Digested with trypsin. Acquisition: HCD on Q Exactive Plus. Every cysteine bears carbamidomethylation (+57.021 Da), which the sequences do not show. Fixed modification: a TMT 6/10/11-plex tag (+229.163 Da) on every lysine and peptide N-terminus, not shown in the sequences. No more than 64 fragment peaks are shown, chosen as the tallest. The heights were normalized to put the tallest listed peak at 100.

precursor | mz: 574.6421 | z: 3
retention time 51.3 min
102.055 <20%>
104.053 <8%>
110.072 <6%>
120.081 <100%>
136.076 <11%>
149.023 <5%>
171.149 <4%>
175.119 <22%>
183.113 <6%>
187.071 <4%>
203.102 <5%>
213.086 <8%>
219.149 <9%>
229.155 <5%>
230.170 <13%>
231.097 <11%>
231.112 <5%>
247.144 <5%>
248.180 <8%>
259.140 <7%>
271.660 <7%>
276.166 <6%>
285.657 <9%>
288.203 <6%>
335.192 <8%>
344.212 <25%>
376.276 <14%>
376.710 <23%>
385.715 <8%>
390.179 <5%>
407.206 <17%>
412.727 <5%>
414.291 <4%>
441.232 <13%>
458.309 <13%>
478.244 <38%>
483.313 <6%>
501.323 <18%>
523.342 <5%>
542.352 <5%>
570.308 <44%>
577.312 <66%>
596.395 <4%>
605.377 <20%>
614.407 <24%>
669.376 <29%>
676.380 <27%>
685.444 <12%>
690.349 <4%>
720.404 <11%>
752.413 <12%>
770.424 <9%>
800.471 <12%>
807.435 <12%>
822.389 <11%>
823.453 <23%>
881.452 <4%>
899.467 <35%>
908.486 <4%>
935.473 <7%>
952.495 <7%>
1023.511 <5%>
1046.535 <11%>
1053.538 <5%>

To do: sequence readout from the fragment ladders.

Converting the precursor at m/z 574.6421 (3+) to neutral mass gives 1720.904 Da.

y ladder (C-terminus first), start = water + proton (19.018):
y1 175.119: +156.101 = R
y2 276.166: +101.047 = T
y3 407.206: +131.040 = M
y4 478.244: +71.038 = A
y5 577.312: +99.068 = V
y6 676.380: +99.068 = V
y7 823.453: +147.073 = F
y8 952.495: +129.042 = E
y9 1053.538: +101.043 = T
From the last y ion to the whole peptide (MH+): 668.37 = a gap of unknown composition

b series (read from the N-terminus; start 1.007, a proton):
b1 344.212: +343.205 = N with the terminal +229.16
b3 570.308: +226.096 = possibly E + P
b4 669.376: +99.068 = V
b5 770.424: +101.048 = T
b6 899.467: +129.043 = E
b7 1046.535: +147.068 = F

Putting the steps together: N[226.096]VTEFVVAMTR. This is not a full sequence.

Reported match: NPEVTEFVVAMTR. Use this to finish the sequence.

The gap of 226.096 is PE, calculated 226.095.
Whole peptide: calculated 1720.902 Da, measured 1720.904.

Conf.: firm, 99%
Assignments: 102.06 -> imm(E), 104.05 -> imm(M), 120.08 -> imm(F), 175.12 -> y1, 203.10 -> int(TE-CO), 213.09 -> int(TE-H2O), 219.15 -> int(FV-CO), 230.17 -> whole tag, 231.10 -> int(TE), 231.11 -> y4-NH3++, 247.14 -> int(FV), 259.14 -> y2-NH3, 276.17 -> y2, 344.21 -> b1, 390.18 -> y3-NH3, 407.21 -> y3, 478.24 -> y4, 570.31 -> b3, 577.31 -> y5, 669.38 -> b4, 676.38 -> y6, 752.41 -> b5-H2O, 770.42 -> b5, 823.45 -> y7, 881.45 -> b6-H2O, 899.47 -> b6, 935.47 -> y8-NH3, 952.50 -> y8, 1046.54 -> b7, 1053.54 -> y9